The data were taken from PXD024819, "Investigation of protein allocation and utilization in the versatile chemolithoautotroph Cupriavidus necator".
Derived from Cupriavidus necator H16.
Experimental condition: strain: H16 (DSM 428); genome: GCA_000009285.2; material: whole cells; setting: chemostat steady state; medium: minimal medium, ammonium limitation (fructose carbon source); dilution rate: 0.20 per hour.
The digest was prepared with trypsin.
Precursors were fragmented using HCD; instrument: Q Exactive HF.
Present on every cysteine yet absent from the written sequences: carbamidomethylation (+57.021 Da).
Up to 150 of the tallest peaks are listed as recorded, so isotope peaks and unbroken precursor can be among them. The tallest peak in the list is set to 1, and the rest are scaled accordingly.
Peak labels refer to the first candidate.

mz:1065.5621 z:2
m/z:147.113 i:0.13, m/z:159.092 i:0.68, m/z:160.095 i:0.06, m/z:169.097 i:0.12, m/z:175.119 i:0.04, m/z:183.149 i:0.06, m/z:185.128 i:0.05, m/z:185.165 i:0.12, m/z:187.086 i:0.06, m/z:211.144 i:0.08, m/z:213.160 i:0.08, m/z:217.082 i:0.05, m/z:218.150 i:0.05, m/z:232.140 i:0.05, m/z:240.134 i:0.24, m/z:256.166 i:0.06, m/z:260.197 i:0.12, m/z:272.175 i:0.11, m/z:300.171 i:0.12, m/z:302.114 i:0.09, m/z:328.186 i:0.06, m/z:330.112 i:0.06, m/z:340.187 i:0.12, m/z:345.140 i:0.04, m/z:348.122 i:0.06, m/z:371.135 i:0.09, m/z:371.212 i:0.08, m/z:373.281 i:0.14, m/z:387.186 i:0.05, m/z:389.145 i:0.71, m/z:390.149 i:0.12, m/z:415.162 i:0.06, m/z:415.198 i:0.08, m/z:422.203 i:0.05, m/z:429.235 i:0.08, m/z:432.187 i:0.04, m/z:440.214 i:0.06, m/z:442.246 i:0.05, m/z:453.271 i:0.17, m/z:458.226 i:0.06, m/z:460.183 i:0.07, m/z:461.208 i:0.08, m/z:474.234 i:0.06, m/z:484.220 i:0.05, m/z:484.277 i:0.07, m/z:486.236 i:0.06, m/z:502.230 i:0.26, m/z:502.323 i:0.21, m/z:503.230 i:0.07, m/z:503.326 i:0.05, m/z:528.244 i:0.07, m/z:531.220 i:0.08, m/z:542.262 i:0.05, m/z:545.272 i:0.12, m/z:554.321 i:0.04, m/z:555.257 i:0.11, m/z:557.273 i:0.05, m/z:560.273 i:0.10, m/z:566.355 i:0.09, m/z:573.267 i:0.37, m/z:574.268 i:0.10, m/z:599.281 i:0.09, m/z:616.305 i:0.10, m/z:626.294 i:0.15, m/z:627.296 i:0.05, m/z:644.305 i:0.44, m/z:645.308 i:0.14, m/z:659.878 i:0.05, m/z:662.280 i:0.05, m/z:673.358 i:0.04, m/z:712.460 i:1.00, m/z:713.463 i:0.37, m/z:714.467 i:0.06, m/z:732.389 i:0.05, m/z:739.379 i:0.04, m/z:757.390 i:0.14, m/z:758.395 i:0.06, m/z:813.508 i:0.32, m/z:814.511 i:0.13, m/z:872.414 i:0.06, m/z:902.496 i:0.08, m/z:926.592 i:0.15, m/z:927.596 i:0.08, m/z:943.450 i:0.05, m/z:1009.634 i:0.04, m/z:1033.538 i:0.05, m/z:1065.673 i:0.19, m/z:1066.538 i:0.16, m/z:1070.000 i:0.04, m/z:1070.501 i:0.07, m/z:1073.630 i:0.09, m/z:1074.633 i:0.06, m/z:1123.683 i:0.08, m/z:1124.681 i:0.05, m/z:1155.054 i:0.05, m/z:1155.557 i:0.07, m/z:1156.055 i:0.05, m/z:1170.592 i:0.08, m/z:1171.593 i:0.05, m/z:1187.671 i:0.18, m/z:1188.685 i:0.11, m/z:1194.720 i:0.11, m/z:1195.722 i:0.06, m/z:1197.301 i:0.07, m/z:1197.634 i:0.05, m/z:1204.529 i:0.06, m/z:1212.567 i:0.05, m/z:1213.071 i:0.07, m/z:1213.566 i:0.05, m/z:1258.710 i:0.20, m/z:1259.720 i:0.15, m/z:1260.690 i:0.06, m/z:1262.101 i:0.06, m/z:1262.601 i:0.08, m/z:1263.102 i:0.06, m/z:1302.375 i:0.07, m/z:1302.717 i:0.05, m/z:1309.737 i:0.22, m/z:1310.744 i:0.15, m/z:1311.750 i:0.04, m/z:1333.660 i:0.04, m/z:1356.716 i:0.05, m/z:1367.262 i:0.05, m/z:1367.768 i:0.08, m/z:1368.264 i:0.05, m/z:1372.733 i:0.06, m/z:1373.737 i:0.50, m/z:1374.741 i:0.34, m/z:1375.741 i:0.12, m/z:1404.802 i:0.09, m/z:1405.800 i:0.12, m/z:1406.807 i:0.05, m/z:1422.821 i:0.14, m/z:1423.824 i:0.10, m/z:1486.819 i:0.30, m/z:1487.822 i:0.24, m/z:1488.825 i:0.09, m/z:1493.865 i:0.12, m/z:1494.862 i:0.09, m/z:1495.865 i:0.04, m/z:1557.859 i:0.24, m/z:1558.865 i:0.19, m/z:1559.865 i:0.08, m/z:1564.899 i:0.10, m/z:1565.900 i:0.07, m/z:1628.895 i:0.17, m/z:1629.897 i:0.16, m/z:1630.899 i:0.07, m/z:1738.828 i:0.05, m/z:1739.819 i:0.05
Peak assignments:
y1: 147.11
y2: 260.20
y3: 373.28
y4: 502.32
y6: 712.46
y7: 813.51
y8: 926.59
y9: 1073.63
y10: 1187.67
y11: 1258.71
y12: 1373.74
y13: 1486.82
y14: 1557.86
y15: 1628.90
b3: 389.15
b4: 502.23
b5: 573.27
b6: 644.31
b7: 757.39
b8: 872.41
b9: 943.45
b11: 1204.53
y9-CH4SO: 1009.63
y12-CH4SO: 1309.74
y12-NH3: 1356.72
y13-CH4SO: 1422.82
y14-CH4SO: 1493.87
y15-CH4SO: 1564.90
b3-H2O: 371.14
b4-H2O: 484.22
b5-H2O: 555.26
b6-H2O: 626.29
b7-H2O: 739.38
a4: 474.23
a5: 545.27
a6: 616.31
internal PI-CO: 183.15
internal LA: 185.13
internal PI: 211.14
internal LAA: 256.17
internal WL-CO: 272.18
internal WL: 300.17
internal DW: 302.11
internal PIE: 340.19
internal DWL: 415.20
internal WLAA: 442.25
internal PIEL: 453.27
internal DWLA: 486.24
internal PIELI: 566.36
Imm-W: 159.09
Imm-W 13C: 160.10
b3 13C: 390.15
b4 13C: 503.23
y4 13C: 503.33
b5 13C: 574.27
b6-H2O 13C: 627.30
b6 13C: 645.31
y6 13C: 713.46
y6 13C2: 714.47
b7 13C: 758.40
y7 13C: 814.51
y8 13C: 927.60
y9 13C: 1074.63
y10 13C: 1188.69
y11 13C: 1259.72
y12-CH4SO 13C: 1310.74
y12-CH4SO 13C2: 1311.75
y12 13C: 1374.74
y12 13C2: 1375.74
y13-CH4SO 13C: 1423.82
y13 13C: 1487.82
y13 13C2: 1488.83
y14-CH4SO 13C: 1494.86
y14-CH4SO 13C2: 1495.87
y14 13C: 1558.87
y14 13C2: 1559.87
y15-CH4SO 13C: 1565.90
y15 13C: 1629.90
y15 13C2: 1630.90
Interpretation: SDWLAALDANM(+15.99)LTPIELIK
Estimated probability: 0.99
Modifications: oxidation on M11 | Formula: C96H156N22O30S | Calculated monoisotopic mass: 2129.1078 Da | Bond coverage: 15 of 18 | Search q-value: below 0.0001 | Protein: Dehydrogenase with different specificities (Related to short-chain alcohol dehydrogenases) (H16_A0931, Q0KD44) | Protein positions: 106-124